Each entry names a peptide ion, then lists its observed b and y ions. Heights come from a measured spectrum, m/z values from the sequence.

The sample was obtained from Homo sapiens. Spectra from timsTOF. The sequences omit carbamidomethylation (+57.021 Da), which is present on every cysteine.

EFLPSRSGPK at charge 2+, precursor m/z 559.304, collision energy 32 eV
m/z: 244.166 | I: 0.17 "y2",
m/z: 301.187 | I: 0.08 "y3",
m/z: 390.202 | I: 0.17 "b3",
m/z: 631.352 | I: 0.34 "y6",
m/z: 728.405 | I: 1.00 "y7",
m/z: 730.388 | I: 0.24 "b6",
m/z: 817.420 | I: 0.17 "b7",
m/z: 874.442 | I: 0.17 "b8"

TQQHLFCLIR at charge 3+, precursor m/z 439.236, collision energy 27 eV
m/z: 230.114 | I: 0.52 "b2",
m/z: 288.203 | I: 0.54 "y2",
m/z: 358.172 | I: 0.27 "b3",
m/z: 401.287 | I: 0.61 "y3",
m/z: 458.211 | I: 0.30 "b7²⁺",
m/z: 479.768 | I: 0.73 "y7²⁺",
m/z: 495.231 | I: 0.46 "b4",
m/z: 561.318 | I: 0.39 "y4",
m/z: 607.827 | I: 0.67 "y9²⁺",
m/z: 608.315 | I: 0.42 "b5",
m/z: 708.386 | I: 0.86 "y5",
m/z: 821.470 | I: 1.00 "y6",
m/z: 958.529 | I: 0.40 "y7"

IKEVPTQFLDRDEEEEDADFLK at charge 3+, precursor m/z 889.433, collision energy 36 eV
m/z: 371.229 | I: 0.53 "b3",
m/z: 407.265 | I: 0.41 "y3",
m/z: 470.297 | I: 1.00 "b4",
m/z: 522.292 | I: 0.14 "y4",
m/z: 593.329 | I: 0.39 "y5",
m/z: 748.331 | I: 0.52 "y12²⁺",
m/z: 786.407 | I: 0.51 "b13²⁺",
m/z: 1099.000 | I: 0.16 "y18²⁺",
m/z: 1171.636 | I: 0.42 "b10",
m/z: 1213.056 | I: 0.71 "y20²⁺",
m/z: 1277.103 | I: 0.37 "y21²⁺"

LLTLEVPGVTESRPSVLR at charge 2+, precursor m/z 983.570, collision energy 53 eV
m/z: 328.223 | I: 1.00 "b3",
m/z: 570.350 | I: 0.08 "b5",
m/z: 571.356 | I: 0.23 "y5",
m/z: 669.418 | I: 0.27 "b6",
m/z: 814.489 | I: 0.52 "y7",
m/z: 1297.722 | I: 0.51 "y12",
m/z: 1396.791 | I: 0.31 "y13"

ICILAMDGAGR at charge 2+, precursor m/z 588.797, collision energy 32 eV
m/z: 274.122 | I: 0.61 "b2",
m/z: 360.199 | I: 0.72 "y4",
m/z: 606.266 | I: 0.91 "y6",
m/z: 677.304 | I: 0.33 "y7",
m/z: 790.388 | I: 0.64 "y8",
m/z: 903.472 | I: 1.00 "y9"

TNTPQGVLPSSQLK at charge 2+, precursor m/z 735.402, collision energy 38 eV
m/z: 317.146 | I: 0.44 "b3",
m/z: 475.287 | I: 0.55 "y4",
m/z: 599.278 | I: 0.49 "b6",
m/z: 659.372 | I: 0.73 "y6",
m/z: 698.347 | I: 0.42 "b7",
m/z: 772.456 | I: 0.60 "y7",
m/z: 811.431 | I: 0.58 "b8",
m/z: 871.525 | I: 0.51 "y8",
m/z: 928.546 | I: 1.00 "y9",
m/z: 1056.605 | I: 0.63 "y10",
m/z: 1082.548 | I: 0.59 "b11",
m/z: 1153.658 | I: 0.43 "y11"

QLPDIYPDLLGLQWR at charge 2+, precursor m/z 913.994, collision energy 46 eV
m/z: 454.230 | I: 0.69 "b4",
m/z: 489.257 | I: 1.00 "y3",
m/z: 659.362 | I: 0.69 "y5",
m/z: 772.446 | I: 0.33 "y6",
m/z: 885.531 | I: 0.73 "y7",
m/z: 1097.610 | I: 0.48 "y9",
m/z: 1585.837 | I: 0.21 "y13"